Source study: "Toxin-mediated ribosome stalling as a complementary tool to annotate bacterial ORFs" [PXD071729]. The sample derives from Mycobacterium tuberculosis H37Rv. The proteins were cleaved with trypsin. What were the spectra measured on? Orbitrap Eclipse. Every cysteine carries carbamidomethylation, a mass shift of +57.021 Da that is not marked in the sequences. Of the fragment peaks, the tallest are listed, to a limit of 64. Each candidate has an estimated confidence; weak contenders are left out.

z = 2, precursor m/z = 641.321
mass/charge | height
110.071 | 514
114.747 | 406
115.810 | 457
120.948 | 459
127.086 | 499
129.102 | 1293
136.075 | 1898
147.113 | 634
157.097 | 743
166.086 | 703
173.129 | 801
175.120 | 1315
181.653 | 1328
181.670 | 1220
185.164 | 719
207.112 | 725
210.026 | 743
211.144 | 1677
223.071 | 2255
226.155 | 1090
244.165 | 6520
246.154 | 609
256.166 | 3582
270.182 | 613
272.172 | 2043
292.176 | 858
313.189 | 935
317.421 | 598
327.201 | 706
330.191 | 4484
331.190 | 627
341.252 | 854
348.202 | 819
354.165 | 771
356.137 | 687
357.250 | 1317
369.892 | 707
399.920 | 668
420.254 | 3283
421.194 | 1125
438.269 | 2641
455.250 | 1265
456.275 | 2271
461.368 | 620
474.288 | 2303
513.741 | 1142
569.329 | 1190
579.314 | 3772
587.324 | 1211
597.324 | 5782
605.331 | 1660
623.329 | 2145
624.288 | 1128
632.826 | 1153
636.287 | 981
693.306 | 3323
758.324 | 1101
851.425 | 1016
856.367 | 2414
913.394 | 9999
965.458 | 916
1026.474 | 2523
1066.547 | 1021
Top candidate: VGVIGYGSQGHAH
Certainty: very strong, 99%
Next best: n/a
Mods: none
Molecular formula: C56H84N18O17
Theoretical neutral mass: 1280.6262 Da
Explained intensity: 30%
Backbone bonds with an ion: 7 of 12
From protein: Ketol-acid reductoisomerase (NADP(+)) (ilvC, P9WKJ7)
Location: 21-33
Protein's organism: Mycobacterium tuberculosis
Observed mass: 1280.627 Da
Assignments: 110.071 [H immonium]; 129.102 [a2]; 136.075 [Y immonium]; 157.097 [b2]; 256.166 [b3]; 270.182 [int GVI]; 327.201 [int GVIG]; 421.194 [y4]; 513.741 [y10²⁺]; 636.287 [y6]; 693.306 [y7]; 856.367 [y8]; 913.394 [y9]; 1026.474 [y10]